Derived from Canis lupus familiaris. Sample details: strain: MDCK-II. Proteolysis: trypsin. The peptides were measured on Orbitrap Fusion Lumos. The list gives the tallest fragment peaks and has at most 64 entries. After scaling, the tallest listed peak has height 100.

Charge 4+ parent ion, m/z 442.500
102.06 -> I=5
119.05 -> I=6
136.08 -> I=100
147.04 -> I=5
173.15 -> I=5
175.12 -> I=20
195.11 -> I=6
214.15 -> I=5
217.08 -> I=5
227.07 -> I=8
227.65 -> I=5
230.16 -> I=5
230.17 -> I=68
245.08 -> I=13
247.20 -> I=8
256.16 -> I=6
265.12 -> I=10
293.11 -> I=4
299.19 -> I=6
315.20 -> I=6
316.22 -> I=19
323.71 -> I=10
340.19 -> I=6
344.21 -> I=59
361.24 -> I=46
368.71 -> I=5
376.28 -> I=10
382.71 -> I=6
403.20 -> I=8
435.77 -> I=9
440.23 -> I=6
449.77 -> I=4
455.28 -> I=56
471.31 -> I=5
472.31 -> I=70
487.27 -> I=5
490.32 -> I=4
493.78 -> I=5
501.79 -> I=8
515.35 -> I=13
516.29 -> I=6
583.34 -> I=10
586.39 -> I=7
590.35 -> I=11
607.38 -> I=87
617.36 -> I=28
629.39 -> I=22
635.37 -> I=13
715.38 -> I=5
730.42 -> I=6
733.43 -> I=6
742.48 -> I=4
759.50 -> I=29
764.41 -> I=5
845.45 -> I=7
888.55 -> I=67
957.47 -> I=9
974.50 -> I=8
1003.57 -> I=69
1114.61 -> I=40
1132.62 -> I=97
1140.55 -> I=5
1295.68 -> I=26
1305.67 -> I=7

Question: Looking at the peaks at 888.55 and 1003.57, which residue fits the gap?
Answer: gap=115.02; residue=aspartate (D); residue mass=115.03

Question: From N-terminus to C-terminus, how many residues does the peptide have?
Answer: Residue count: 10.

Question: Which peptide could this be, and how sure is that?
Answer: NK[+229.1629]YEDEINK[+229.1629]R, probability 0.99

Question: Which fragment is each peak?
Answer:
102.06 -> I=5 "E immonium"
119.05 -> I=6 "n/a"
136.08 -> I=100 "Y immonium"
147.04 -> I=5 "n/a"
173.15 -> I=5 "n/a"
175.12 -> I=20 "y1"
195.11 -> I=6 "n/a"
214.15 -> I=5 "n/a"
217.08 -> I=5 "internal ED-CO"
227.07 -> I=8 "internal ED-H2O"
227.65 -> I=5 "b2-H2O²⁺"
230.16 -> I=5 "n/a"
230.17 -> I=68 "tag ion"
245.08 -> I=13 "internal ED"
247.20 -> I=8 "n/a"
256.16 -> I=6 "n/a"
265.12 -> I=10 "internal YE-CO"
293.11 -> I=4 "internal YE"
299.19 -> I=6 "n/a"
315.20 -> I=6 "y3-NH3²⁺"
316.22 -> I=19 "n/a"
323.71 -> I=10 "y3²⁺"
340.19 -> I=6 "n/a"
344.21 -> I=59 "n/a"
361.24 -> I=46 "n/a"
368.71 -> I=5 "n/a"
376.28 -> I=10 "n/a"
382.71 -> I=6 "b4²⁺"
403.20 -> I=8 "n/a"
435.77 -> I=9 "y5-H2O²⁺"
440.23 -> I=6 "b5²⁺"
449.77 -> I=4 "n/a"
455.28 -> I=56 "b2-NH3"
471.31 -> I=5 "n/a"
472.31 -> I=70 "b2"
487.27 -> I=5 "n/a"
490.32 -> I=4 "n/a"
493.78 -> I=5 "y6-NH3²⁺"
501.79 -> I=8 "n/a"
515.35 -> I=13 "y2-NH3"
516.29 -> I=6 "n/a"
583.34 -> I=10 "n/a"
586.39 -> I=7 "n/a"
590.35 -> I=11 "n/a"
607.38 -> I=87 "a3"
617.36 -> I=28 "b3-H2O"
629.39 -> I=22 "y3-NH3"
635.37 -> I=13 "b3"
715.38 -> I=5 "n/a"
730.42 -> I=6 "n/a"
733.43 -> I=6 "n/a"
742.48 -> I=4 "y4-NH3"
759.50 -> I=29 "y4"
764.41 -> I=5 "b4"
845.45 -> I=7 "n/a"
888.55 -> I=67 "y5"
957.47 -> I=9 "n/a"
974.50 -> I=8 "n/a"
1003.57 -> I=69 "y6"
1114.61 -> I=40 "y7-H2O"
1132.62 -> I=97 "y7"
1140.55 -> I=5 "n/a"
1295.68 -> I=26 "y8"
1305.67 -> I=7 "n/a"

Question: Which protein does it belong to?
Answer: Keratin, type II cytoskeletal 1 (KRT1, Q6EIY9), residues 269 to 278; the same sequence is also encoded elsewhere (other genes: 5).

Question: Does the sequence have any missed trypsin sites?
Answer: 2; cleavage was missed after K2 and K9.